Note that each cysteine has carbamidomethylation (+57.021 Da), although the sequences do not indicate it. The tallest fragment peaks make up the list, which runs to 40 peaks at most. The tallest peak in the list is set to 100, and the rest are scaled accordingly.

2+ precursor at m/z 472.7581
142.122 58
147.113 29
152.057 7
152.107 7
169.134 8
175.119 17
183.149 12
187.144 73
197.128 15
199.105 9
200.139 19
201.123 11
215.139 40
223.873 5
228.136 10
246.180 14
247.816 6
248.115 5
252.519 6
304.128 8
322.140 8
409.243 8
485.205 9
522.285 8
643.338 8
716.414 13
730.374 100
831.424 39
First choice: LTSSFYVK
Estimated probability: 99%
Mods: none
Monoisotopic mass: 943.5015 Da
Error: +0.2 ppm
Explained intensity: 64%
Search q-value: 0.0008
Source protein: Nucleolar protein 6 (nol-6, Q95XY4)
Protein positions: 653-660
Precursor neutral mass: 943.502 Da
Peak labels:
| m/z | ion |
|---|---|
| 730.374 | y6 |
| 187.144 | a2 |
| 215.139 | b2 |
| 831.424 | y7 |
| 147.113 | y1 |
| 197.128 | b2-H2O |
| 246.180 | y2 |
| 485.205 | int. SSFY |
| 643.338 | y5 |
| 322.140 | int. SSF |
| 409.243 | y3 |
| 304.128 | int. SSF-H2O |

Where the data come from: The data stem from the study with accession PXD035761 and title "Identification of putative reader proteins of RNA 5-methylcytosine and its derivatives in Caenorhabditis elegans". The sample was sourced from Caenorhabditis elegans. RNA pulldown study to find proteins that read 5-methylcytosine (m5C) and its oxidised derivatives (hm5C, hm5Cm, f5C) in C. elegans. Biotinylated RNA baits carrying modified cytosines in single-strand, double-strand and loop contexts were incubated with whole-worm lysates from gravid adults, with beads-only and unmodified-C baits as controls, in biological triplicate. Recorded for this sample: material: whole worm lysate, RNA bait pulldown; time: gravid adult; medium: NGM plates with E. coli HB101. The proteins had been digested by trypsin. Instrument for these spectra: Q Exactive. These are deconvoluted peaks, so an ion of higher charge, the precursor included, can appear at its 1+ m/z.